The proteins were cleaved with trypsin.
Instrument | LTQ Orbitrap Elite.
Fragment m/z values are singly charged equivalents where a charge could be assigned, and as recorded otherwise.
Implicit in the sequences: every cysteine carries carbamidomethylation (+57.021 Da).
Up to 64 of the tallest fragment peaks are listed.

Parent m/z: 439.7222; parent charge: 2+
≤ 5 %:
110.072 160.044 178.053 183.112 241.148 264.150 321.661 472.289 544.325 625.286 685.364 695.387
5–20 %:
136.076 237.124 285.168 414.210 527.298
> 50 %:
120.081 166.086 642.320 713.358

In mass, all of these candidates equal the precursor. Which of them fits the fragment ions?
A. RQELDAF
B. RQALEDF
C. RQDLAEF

Select A (RQELDAF).

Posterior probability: 0.95
Peaks accounted for: 120.081 immonium F, 166.086 y(1), 237.124 y(2), 264.150 b(4)(2+), 285.168 b(2), 321.661 b(5)(2+), 414.210 b(3), 527.298 b(4), 642.320 b(5), 685.364 a(6), 713.358 b(6)